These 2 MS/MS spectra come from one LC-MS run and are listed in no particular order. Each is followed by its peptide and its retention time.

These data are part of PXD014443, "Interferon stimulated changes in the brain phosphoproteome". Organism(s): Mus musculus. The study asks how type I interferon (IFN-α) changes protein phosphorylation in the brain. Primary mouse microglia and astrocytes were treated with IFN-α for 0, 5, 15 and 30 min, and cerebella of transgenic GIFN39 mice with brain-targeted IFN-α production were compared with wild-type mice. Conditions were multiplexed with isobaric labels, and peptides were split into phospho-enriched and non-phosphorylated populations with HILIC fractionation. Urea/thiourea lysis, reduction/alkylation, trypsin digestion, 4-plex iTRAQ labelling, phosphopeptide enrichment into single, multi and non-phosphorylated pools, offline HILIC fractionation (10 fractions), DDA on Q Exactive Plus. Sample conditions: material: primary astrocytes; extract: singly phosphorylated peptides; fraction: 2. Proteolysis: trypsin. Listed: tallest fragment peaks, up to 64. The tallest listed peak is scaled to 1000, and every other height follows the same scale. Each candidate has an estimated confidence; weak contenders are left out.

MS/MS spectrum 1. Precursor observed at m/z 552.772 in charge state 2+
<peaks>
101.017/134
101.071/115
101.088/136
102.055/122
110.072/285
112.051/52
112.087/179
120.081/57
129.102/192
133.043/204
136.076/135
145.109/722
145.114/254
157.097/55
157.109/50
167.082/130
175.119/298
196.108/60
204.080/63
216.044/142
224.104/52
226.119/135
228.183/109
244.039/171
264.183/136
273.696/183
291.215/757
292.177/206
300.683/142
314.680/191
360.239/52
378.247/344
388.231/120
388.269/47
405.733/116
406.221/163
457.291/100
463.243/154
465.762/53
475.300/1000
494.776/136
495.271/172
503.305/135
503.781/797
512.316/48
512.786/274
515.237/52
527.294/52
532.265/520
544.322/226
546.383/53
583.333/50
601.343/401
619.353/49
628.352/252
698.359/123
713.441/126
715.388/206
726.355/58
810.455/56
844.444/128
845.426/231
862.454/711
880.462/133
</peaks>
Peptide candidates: {"(+144.10)-FNGS(+79.97)PSK(+144.10)": "confident, 99%"}
Identified fragments: 120.081: imm. F, 145.109: whole tag, 264.183: a_1+, 291.215: y_1+, 292.177: b_1+, 360.239: y_2-H2O+, 378.247: y_2+, 406.221: b_2+, 457.291: y_3-H2O+, 463.243: b_3+, 475.300: y_3+, 503.781: prec-H3PO4++, 532.265: b_4-H3PO4+, 544.322: y_4-H3PO4+, 601.343: y_5-H3PO4+, 715.388: y_6-H3PO4+
Elution time: 51.5 minutes

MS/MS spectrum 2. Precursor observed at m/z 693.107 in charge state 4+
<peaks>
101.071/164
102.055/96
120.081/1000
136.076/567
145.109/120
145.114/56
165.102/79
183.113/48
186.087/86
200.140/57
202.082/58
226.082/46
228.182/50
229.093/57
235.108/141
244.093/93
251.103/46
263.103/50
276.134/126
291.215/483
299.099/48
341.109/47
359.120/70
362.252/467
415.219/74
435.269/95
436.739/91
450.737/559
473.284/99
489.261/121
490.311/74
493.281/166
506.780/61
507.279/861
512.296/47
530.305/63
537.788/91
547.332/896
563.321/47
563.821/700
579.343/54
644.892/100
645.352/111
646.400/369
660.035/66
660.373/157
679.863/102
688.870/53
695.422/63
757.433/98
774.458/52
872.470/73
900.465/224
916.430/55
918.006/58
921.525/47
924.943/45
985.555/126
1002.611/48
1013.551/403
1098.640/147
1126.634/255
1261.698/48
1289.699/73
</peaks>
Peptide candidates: {"(+144.10)-TSRPENAIIYSNNEDFQVGQAK(+144.10)": "confident, 99%"}
Identified fragments: 101.071: imm. Q, 102.055: imm. E, 120.081: imm. F, 136.076: imm. Y, 145.109: whole tag, 186.087: internal-NA, 202.082: internal-SN, 226.082: internal-EN-H2O, 229.093: internal-NN, 235.108: internal-DF-CO, 244.093: internal-EN, 251.103: internal-YS, 263.103: internal-DF, 276.134: internal-FQ, 291.215: y_1+, 341.109: internal-NED-H2O, 359.120: internal-NED, 362.252: y_2+, 415.219: b_6++, 450.737: b_7++, 473.284: y_3-NH3+, 490.311: y_3+, 507.279: b_8++, 530.305: y_4-NH3+, 547.332: y_4+, 563.821: b_9++, 645.352: b_10++, 646.400: y_5+, 679.863: b_11-H2O++, 688.870: b_11++, 757.433: y_6-NH3+, 774.458: y_6+, 872.470: a_7+, 900.465: b_7+, 916.430: b_15-NH3++, 921.525: y_7+, 924.943: b_15++, 985.555: a_8+, 1013.551: b_8+, 1098.640: a_9+, 1126.634: b_9+, 1261.698: a_10+, 1289.699: b_10+
Elution time: 98.8 minutes